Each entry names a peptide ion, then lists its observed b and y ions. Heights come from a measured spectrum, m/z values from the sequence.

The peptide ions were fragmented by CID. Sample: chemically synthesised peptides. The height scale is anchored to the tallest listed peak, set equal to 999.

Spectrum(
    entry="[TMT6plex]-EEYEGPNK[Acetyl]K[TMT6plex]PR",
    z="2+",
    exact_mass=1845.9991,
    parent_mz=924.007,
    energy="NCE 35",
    peaks=[(272.172, 20, "y2"), (359.213, 150, "b1"), (488.255, 340, "b2"), (505.819, 20, "y6++"), (534.330, 180, "y7++"), (598.851, 20, "y8++"), (629.430, 90, "y3"), (651.319, 250, "b3"), (680.383, 220, "y9++"), (744.904, 290, "y10++"), (780.361, 779, "b4"), (788.425, 340, "b9++"), (799.535, 100, "y4"), (836.951, 140, "b10++"), (837.383, 350, "b5"), (913.578, 10, "y5"), (934.436, 20, "b6"), (1010.631, 210, "y6"), (1048.479, 70, "b7"), (1067.652, 999, "y7"), (1196.695, 170, "y8"), (1218.584, 80, "b8"), (1359.758, 210, "y9"), (1488.801, 100, "y10"), (1575.842, 70, "b9"), (1672.895, 70, "b10")]
)

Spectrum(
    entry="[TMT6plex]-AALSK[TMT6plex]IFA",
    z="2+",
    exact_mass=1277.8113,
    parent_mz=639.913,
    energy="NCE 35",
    peaks=[(237.123, 10, "y2"), (301.207, 140, "b1"), (354.236, 80, "y4++"), (372.244, 160, "b2"), (465.313, 609, "b5++"), (485.328, 180, "b3"), (521.855, 999, "b6++"), (572.361, 80, "b4"), (595.389, 799, "b7++"), (707.465, 90, "y4"), (794.497, 240, "y5"), (907.581, 180, "y6"), (929.618, 20, "b5"), (978.619, 260, "y7"), (1042.703, 10, "b6")]
)

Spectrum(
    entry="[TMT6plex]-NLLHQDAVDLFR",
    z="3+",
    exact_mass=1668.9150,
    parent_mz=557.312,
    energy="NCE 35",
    peaks=[(175.119, 40, "y1"), (322.187, 60, "y2"), (344.213, 60, "b1"), (354.224, 460, "b4++"), (418.253, 629, "b5++"), (435.271, 649, "y3"), (457.297, 300, "b2"), (475.766, 769, "b6++"), (482.248, 90, "y8++"), (511.285, 819, "b7++"), (550.298, 400, "y4"), (560.819, 20, "b8++"), (570.381, 999, "b3"), (607.320, 20, "y10++"), (618.333, 649, "b9++"), (649.367, 310, "y5"), (663.862, 20, "y11++"), (674.875, 140, "b10++"), (707.440, 599, "b4"), (720.404, 440, "y6"), (748.409, 110, "b11++"), (835.499, 729, "b5"), (963.489, 340, "y8"), (1100.548, 30, "y9")]
)

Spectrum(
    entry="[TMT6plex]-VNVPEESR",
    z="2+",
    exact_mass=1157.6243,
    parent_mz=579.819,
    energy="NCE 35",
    peaks=[(175.119, 40, "y1"), (262.151, 759, "y2"), (329.239, 140, "b1"), (391.194, 250, "y3"), (415.704, 20, "y7++"), (443.282, 200, "b2"), (542.350, 500, "b3"), (617.289, 230, "y5"), (716.357, 70, "y6"), (768.445, 400, "b5"), (830.400, 310, "y7"), (897.488, 999, "b6"), (984.520, 90, "b7")]
)